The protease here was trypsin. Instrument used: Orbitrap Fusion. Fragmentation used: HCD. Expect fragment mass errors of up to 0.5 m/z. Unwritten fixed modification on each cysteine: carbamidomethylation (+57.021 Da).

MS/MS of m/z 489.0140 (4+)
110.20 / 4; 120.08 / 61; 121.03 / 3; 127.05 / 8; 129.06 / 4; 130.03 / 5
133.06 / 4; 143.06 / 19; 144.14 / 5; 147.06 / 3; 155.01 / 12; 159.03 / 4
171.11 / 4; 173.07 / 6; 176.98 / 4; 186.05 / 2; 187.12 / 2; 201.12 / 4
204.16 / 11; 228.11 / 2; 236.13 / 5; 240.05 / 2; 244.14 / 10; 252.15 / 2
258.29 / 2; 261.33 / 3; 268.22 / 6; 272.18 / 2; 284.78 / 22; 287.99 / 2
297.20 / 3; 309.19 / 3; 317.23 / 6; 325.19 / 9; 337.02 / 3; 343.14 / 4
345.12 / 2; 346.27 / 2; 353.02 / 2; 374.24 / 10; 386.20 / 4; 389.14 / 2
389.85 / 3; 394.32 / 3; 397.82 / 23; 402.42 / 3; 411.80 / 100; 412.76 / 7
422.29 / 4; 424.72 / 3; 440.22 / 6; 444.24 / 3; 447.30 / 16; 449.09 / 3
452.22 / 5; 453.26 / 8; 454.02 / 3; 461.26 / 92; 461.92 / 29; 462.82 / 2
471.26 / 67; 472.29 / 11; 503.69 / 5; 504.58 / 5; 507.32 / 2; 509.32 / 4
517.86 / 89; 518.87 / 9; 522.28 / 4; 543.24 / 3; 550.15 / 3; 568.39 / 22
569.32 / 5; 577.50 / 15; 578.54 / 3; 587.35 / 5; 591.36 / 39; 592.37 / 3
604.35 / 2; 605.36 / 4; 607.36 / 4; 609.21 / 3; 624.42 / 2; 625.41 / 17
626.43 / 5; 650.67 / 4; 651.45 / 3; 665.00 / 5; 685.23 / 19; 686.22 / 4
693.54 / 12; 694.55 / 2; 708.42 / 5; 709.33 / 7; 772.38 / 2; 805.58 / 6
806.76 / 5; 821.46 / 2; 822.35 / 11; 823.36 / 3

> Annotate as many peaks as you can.
411.80 [b8(2+)], 461.26 [b9(2+)], 517.86 [b10(2+)], 471.26 [y5], 120.08 [imm. F], 591.36 [b11(2+)], 284.78 [y6(2+)], 568.39 [y6], 685.23 [b7], 625.41 [y7], 693.54 [b13(2+)], 204.16 [y2], 472.29 [y5 13C], 822.35 [b8], 374.24 [y4], 453.26 [y5-H2O], 317.23 [y3], 569.32 [y6 13C], 626.43 [y7 13C], 386.20 [b4], 686.22 [b7 13C], 147.06 [y1], 823.36 [b8 13C], 772.38 [y8]

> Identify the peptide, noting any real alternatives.
GRGDALDHVLFFGPPGLGK
Assignment confidence: secure, 99%

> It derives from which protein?
Holliday junction branch migration complex subunit RuvB (ruvB, A0A147HRI2, Sphingomonas sanguinis), residues 48 to 66.

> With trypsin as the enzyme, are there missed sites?
1; cleavage was missed after R2.

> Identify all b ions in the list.
b4, b7, b8, b9, b10, b11 and b13.

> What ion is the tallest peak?
It is b8(2+) at m/z 411.80: the first 8 residues (GRGDALDH), charge 2+.